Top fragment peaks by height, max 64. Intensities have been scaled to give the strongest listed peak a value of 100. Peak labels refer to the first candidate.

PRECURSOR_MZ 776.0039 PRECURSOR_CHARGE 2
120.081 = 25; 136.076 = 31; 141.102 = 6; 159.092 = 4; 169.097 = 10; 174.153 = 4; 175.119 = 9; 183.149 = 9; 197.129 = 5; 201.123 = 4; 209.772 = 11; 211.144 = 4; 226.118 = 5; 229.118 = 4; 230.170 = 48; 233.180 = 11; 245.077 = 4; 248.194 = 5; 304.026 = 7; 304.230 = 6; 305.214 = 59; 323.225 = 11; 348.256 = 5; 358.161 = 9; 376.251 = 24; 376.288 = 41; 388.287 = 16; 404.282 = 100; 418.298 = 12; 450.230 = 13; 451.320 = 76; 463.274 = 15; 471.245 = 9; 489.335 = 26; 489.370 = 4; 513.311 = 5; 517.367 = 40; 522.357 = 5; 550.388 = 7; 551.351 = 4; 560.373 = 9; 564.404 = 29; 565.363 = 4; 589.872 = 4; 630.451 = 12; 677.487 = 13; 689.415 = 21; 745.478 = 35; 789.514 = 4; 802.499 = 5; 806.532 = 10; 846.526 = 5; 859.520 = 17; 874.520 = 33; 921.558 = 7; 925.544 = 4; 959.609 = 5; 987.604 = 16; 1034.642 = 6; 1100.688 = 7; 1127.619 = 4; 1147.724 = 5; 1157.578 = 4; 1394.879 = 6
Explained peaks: 451.320 is y1, 564.404 is y2, 677.487 is y3, 806.532 is y4, 921.558 is y5, 1034.642 is y6, 1147.724 is y7, 404.282 is b1, 517.367 is b2, 630.451 is b3, 745.478 is b4, 874.520 is b5, 987.604 is b6, 1100.688 is b7, 565.363 is y7-18(2+), 376.288 is a1, 489.370 is a2, 846.526 is a5, 959.609 is a6, 201.123 is internal LD-28, 229.118 is internal LD, 245.077 is internal DE, 358.161 is internal LDE, 471.245 is internal ILDE, 305.214 is cleaved tag
Top hit: [+304.2071]-VILDELLK[+304.2071]
Est. probability: 0.95
Next best: none
Mods: a TMTpro tag on the N-terminus and a TMTpro tag on K8 | Chemical formula: C60[13C]14H129N11[15N]4O19 | Calculated mass: 1549.9940 Da | Precursor neutral mass: 1549.993 Da

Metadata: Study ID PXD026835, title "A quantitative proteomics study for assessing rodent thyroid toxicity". Material from Rattus norvegicus was analysed. The protein sample was treated with trypsin for digestion. Tandem mass spectra were obtained on Q Exactive HF by means of HCD fragmentation.